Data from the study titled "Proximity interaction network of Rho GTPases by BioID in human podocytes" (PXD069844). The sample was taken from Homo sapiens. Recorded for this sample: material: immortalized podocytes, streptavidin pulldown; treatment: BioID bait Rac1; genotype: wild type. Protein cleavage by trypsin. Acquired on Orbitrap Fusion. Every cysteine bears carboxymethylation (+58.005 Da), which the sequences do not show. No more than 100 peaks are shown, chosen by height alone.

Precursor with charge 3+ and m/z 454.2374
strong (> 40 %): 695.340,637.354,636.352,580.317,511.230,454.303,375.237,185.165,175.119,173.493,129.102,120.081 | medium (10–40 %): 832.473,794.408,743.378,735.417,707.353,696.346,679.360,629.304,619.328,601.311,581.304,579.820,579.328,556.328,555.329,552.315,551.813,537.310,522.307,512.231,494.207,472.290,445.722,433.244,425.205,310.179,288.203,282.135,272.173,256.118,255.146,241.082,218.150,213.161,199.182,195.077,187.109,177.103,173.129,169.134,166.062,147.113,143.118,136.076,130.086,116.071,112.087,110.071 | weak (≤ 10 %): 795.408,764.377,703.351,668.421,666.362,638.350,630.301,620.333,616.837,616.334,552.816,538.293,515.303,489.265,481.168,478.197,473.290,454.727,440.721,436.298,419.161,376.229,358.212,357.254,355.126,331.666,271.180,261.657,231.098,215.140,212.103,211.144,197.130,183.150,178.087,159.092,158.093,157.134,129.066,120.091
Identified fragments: 175.119 y1 +R, 288.203 y2 +L, 375.237 y3 +S, 522.307 y4 +F, 261.657 y4^2+, 579.328 y5 +G, 636.352 y6 +G, 735.417 y7 +V, 832.473 y8 +P, 551.813 y10^2+ +NR, 616.334 y11^2+ +E, 158.093 y1-17, 271.180 y2-17, 358.212 y3-17, 619.328 y6-17, 241.082 b2-18, 355.126 b3-18, 511.230 b4-18, 256.118 b4-18^2+, 707.353 b6-18, 764.377 b7-18, 231.098 a2, 112.087 imm(R-17), 120.081 imm(F), 512.231 b4-18 iso1, 552.315 y10^2+ iso1, 552.816 y10^2+ iso2, 616.837 y11^2+ iso1, 620.333 y6-17 iso1, 637.354 y6 iso1
Best candidate: EENRPVGGFSLR (confidence 99%)
Mods: none
Formula: C58H93N19O19
Error: +0.6 ppm
Explained intensity: 35%
Cleavages seen: 10 of 11
Protein match: Pleckstrin-2 (PLEK2, Q9NYT0)
Location: 286-297
Residues whose order the peaks leave open: N3-R4